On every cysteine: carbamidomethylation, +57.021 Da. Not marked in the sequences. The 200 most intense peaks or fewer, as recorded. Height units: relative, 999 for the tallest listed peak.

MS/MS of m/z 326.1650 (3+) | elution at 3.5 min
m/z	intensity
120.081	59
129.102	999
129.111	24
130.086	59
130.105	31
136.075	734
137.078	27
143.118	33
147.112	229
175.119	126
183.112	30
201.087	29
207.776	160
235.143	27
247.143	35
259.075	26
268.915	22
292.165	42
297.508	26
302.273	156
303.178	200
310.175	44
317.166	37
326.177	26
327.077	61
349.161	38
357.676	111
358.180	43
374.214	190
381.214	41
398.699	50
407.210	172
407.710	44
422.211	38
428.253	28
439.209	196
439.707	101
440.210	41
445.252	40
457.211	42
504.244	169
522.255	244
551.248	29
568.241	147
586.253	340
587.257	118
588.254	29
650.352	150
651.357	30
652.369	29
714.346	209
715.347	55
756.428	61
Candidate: VYKEM[+15.9949]YK 99%
Chemical formula: C45H69N9O13S
Monoisotopic mass: 975.4736 Da
Error: -0.4 ppm
Matched intensity: 71%
Bond coverage: 6 of 6
Order not fixed by the main ion series: none
Peak labels:
129.10  y1-H2O
130.09  y1-NH3
130.11  y1-H2O 13C
136.08  imm Y
137.08  imm Y 13C
147.11  y1
235.14  a2
292.17  y2-H2O
310.18  y2
349.16  y5-NH3++
357.68  y5++
358.18  y5++ 13C
407.21  y6-CH4SO++
407.71  y6-CH4SO++ 13C
439.21  y6++
439.71  y6++ 13C
440.21  y6++ 13C2
457.21  y3
522.26  y4-CH4SO
568.24  y4-H2O
586.25  y4
587.26  y4 13C
650.35  y5-CH4SO
651.36  y5-CH4SO 13C
714.35  y5
715.35  y5 13C

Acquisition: organism=Homo sapiens. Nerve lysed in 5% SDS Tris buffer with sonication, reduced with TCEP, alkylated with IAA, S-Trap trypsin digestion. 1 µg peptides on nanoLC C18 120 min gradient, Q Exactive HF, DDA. Proteins were cut into peptides with trypsin. Data were collected with HCD fragmentation on Q Exactive HF.